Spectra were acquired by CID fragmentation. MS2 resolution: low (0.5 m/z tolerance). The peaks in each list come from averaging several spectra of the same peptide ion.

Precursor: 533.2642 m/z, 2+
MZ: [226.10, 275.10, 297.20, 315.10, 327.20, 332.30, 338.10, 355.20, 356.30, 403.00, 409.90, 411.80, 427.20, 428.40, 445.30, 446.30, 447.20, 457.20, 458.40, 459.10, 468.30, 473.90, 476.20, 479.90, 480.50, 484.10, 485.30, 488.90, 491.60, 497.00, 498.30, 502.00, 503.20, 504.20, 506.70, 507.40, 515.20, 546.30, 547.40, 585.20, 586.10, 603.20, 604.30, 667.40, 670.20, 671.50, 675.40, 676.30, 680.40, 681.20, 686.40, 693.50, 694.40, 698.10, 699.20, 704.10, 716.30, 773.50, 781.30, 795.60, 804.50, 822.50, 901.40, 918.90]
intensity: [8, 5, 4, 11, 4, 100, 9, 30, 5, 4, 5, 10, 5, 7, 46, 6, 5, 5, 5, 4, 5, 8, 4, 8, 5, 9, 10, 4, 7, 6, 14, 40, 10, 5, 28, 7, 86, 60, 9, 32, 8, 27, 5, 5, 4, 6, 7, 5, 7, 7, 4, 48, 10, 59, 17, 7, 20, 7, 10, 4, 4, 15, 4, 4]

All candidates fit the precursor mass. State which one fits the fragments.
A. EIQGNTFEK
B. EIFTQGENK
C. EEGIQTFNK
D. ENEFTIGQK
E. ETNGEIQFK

The answer is D, ENEFTIGQK.

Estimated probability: 0.99
Explained peaks:
* 226.10 = b2-H2O
* 275.10 = y2
* 315.10 = y3-NH3
* 332.30 = y3
* 355.20 = b3-H2O
* 411.80 = y7²⁺
* 428.40 = y4-NH3
* 445.30 = y4
* 446.30 = y4 M+1
* 546.30 = y5
* 547.40 = y5 M+1
* 603.20 = b5-H2O
* 675.40 = y6-H2O
* 693.50 = y6
* 694.40 = y6 M+1
* 716.30 = b6-H2O
* 773.50 = b7-H2O
* 804.50 = y7-H2O
* 822.50 = y7
* 901.40 = b8-H2O